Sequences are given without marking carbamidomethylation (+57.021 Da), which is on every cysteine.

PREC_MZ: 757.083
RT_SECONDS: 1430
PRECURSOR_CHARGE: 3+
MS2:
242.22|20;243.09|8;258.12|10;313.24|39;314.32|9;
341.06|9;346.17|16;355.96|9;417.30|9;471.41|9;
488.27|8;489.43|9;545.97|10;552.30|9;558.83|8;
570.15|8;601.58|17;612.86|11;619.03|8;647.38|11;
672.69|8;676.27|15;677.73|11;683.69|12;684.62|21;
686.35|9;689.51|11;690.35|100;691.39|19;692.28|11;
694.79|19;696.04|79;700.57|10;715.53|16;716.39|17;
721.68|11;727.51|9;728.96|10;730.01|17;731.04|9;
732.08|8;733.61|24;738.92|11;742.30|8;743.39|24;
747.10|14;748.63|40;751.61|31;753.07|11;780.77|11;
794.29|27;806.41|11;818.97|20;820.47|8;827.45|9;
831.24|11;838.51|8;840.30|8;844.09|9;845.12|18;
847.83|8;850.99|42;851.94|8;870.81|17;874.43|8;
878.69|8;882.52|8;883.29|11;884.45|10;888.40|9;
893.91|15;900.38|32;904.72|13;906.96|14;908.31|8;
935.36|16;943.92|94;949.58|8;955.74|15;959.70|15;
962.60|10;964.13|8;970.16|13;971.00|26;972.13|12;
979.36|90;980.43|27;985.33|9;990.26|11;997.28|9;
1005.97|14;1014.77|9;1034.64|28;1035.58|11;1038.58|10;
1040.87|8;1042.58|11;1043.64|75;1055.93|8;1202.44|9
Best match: ALQASVLKAWGGKDENIAAAQK, 99%
Monoisotopic mass: 2268.2226 Da
Intensity explained: 27%
Bonds covered: 11 of 21
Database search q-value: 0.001
Protein: Fructose-bisphosphate aldolase 2 (aldo-2, P46563)
Location: 308-329
Order not shown by the fragments: A1-L2, L7-K8, W10-E15, N16-I17, A20-K22
Explained peaks:
y18²⁺	943.92
y19²⁺	979.36
y20³⁺	696.04
b3	313.24
y17²⁺	900.38
y12²⁺ or y6	601.58
y14²⁺	730.01
y7	715.53
y3	346.17
b19²⁺	962.60
y4	417.30
y8-NH3	827.45
b6-H2O	552.30
y5	488.27
b9	882.52
b6	570.15

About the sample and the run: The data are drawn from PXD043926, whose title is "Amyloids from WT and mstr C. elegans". The sample material stems from Caenorhabditis elegans. enzyme=trypsin. Acquisition details: instrument Orbitrap Fusion Lumos, fragmentation HCD. Fragment masses are of low resolution, good to about 0.5 m/z.